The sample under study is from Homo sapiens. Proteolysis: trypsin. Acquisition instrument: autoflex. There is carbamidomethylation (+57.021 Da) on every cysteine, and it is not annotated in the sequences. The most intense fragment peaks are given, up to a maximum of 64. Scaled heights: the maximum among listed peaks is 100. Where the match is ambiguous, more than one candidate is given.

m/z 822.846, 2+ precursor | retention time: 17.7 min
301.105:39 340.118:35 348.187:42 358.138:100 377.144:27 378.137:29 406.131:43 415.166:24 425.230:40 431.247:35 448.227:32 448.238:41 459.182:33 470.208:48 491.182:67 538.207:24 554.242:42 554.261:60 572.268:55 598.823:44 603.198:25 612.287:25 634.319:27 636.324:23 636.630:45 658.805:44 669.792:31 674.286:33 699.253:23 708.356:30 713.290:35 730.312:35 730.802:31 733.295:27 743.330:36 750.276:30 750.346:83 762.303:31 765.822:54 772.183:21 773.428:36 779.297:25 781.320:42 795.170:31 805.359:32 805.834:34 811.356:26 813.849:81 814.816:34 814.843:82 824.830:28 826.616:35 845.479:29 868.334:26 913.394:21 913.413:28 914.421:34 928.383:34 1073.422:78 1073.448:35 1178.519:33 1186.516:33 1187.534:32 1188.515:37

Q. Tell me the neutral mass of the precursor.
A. The m/z less the proton mass (1.00728), all multiplied by 2, is 1643.677 Da.

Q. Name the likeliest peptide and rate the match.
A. NADGTICYDSTHYK
Certainty: 98%

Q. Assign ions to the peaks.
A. 358.138 b4, 459.182 b5, 554.261 b6-H2O, 572.268 b6, 730.312 y12^2+, 750.346 y6, 765.822 y13^2+, 813.849 parent-H2O^2+, 913.413 y7, 1073.448 y8, 1186.516 y9

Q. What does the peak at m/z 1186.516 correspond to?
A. m/z 1186.516, ion y9, the last 9 residues (ICYDSTHYK), charge 1+.

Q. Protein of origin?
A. Aldo-keto reductase family 1 member A1 (AKR1A1, P14550), residues 128 to 141.